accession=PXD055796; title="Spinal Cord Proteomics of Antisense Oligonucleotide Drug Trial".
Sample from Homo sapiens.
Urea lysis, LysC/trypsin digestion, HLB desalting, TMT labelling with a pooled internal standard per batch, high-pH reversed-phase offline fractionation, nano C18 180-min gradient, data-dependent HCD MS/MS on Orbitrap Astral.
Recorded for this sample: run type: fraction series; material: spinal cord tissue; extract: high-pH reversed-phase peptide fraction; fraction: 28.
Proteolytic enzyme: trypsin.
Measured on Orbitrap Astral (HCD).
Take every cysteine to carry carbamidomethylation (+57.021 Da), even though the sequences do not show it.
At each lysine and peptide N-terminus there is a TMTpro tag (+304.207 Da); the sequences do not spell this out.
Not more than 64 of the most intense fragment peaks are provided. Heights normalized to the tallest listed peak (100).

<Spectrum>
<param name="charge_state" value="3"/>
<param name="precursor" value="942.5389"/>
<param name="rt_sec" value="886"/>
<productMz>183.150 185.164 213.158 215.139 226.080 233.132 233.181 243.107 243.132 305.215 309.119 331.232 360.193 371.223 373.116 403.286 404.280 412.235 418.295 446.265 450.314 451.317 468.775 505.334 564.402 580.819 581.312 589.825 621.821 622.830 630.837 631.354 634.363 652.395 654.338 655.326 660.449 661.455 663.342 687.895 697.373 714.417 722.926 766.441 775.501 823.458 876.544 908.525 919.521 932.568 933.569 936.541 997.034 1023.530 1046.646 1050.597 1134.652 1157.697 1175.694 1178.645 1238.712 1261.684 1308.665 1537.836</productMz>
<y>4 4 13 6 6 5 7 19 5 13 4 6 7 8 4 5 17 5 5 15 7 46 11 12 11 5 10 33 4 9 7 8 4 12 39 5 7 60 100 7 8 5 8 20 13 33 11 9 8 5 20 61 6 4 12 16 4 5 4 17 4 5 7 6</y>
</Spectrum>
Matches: {"VTFNGLNQM[Oxidation]IVIELGTNPLK": 0.99}
Precursor error: -2.4 ppm | Explained intensity: 55% | Bonds covered: 17 of 19 | Protein: Decorin (DCN, P07585) | Protein's organism: Homo sapiens | Measured neutral mass: 2824.595 Da | Order not fixed by the main ion series: M9-V11
Assignments:
- y1, 451.32
- y2, 564.40
- y3, 661.46
- y3++, 331.23
- y4, 775.50
- y5, 876.54
- y6, 933.57
- y7, 1046.65
- y8, 1175.69
- b1, 404.28
- b2, 505.33
- b3, 652.40
- b4, 766.44
- b5, 823.46
- b6, 936.54
- b7, 1050.60
- b8, 1178.65
- b11, 1537.84
- y8-H2O, 1157.70
- b6-NH3, 919.52
- b9-CH4SO, 1261.68
- b9-NH3, 1308.67
- int(IV-CO), 185.16
- int(IV), 213.16
- int(IE-CO), 215.14
- int(NQ), 243.11
- int(IE), 243.13
- int(M[Oxidation]IV), 360.19
- tag ion, 305.22